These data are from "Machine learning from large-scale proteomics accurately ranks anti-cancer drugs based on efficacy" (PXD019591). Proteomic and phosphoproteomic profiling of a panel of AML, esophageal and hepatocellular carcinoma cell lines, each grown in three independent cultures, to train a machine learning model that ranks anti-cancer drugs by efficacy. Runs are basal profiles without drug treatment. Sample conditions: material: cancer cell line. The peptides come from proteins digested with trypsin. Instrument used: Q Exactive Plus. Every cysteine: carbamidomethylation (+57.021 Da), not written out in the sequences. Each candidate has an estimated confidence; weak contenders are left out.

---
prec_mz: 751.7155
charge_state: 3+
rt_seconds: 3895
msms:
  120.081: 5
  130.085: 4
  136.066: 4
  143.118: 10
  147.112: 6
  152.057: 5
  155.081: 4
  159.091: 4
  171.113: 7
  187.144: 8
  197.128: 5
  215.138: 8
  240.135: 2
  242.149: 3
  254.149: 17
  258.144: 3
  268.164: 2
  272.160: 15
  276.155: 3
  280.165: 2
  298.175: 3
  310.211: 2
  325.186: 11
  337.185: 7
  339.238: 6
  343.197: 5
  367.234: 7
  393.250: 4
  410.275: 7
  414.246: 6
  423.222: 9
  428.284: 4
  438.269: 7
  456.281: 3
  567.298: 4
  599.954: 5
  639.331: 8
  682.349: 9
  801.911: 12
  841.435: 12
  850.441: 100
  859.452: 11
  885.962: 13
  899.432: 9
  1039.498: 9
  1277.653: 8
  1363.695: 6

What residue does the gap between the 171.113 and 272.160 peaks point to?
The residue matching the gap of 101.047 is threonine (T), residue mass 101.048.

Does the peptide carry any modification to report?
Yes, this peptide has phosphorylation on S9.

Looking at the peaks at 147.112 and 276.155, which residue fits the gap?
The gap equals 129.043 and corresponds to glutamate (E), which has a residue mass of 129.043.

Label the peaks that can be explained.
y1 at 147.11; y2 at 276.16; y3 at 423.22; y9 at 1039.50; y12 at 1363.70; y12++ at 682.35; y16++ at 899.43; b2 at 171.11; b3 at 272.16; b5 at 456.28; y1-NH3 at 130.09; y2-H2O at 258.14; y15-H3PO4++ at 801.91; y16-H3PO4++ at 850.44; y17-H3PO4++ at 885.96; b3-H2O at 254.15; b4-H2O at 367.23; b5-H2O at 438.27; a2 at 143.12; a5 at 428.28; internal PG at 155.08; internal LT-CO at 187.14; internal LT-H2O at 197.13; internal LT at 215.14; internal PGL at 268.16; immonium F at 120.08

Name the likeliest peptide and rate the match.
GLTLAPGLS(ph)PARPLFGSDFEK
Posterior probability: 99%
Other contenders: none

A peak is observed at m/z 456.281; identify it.
m/z 456.281: b5, the first 5 residues (GLTLA), charge 1+.

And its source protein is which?
Interferon regulatory factor 2-binding protein 1 (IRF2BP1, Q8IU81), residues 178 to 198.

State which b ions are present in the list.
b2, b3 and b5.